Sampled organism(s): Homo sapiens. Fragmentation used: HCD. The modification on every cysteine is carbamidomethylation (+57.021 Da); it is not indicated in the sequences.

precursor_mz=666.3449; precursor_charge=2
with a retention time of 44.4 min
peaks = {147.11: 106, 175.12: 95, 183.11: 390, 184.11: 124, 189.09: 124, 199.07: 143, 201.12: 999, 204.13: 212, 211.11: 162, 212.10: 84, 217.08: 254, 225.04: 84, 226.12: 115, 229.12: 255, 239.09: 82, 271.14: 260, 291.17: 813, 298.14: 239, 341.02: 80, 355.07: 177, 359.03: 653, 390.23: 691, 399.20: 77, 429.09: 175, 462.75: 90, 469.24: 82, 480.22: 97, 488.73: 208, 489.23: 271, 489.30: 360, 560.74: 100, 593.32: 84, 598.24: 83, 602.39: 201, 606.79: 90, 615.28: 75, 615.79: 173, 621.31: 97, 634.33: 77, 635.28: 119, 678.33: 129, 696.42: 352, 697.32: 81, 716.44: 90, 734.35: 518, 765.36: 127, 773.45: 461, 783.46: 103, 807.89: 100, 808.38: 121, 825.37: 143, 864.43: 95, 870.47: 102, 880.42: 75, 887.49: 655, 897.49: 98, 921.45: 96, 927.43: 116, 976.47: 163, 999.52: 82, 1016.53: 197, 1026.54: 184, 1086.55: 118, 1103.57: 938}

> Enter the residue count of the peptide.
Its length is 13 residues.

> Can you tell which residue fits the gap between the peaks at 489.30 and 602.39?
Between the peaks lies a gap of 113.09, matching leucine or isoleucine (L/I), for which the residue mass is 113.08.

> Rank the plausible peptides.
EVSENGNLVVSGK 99%

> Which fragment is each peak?
mz,ion
147.11,y(1)
189.09,int. SE-28
199.07,int. SE-18
201.12,a(2)
204.13,y(2)
211.11,b(2)-18
217.08,int. SE
229.12,b(2)
291.17,y(3)
298.14,b(3)-18
390.23,y(4)
399.20,int. NGNL
489.30,y(5)
598.24,b(6)-18
602.39,y(6)
773.45,y(8)
825.37,b(8)-18
870.47,y(9)-17
887.49,y(9)
999.52,y(10)-17
1016.53,y(10)
1086.55,y(11)-17
1103.57,y(11)

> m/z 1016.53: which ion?
m/z 1016.53: y(10), the last 10 residues (ENGNLVVSGK), charge 1+.

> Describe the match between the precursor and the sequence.
From the calculated m/z, 666.3437, an error of +1.8 ppm follows.

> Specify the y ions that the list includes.
y1, y2, y3, y4, y5, y6, y8, y9, y10 and y11.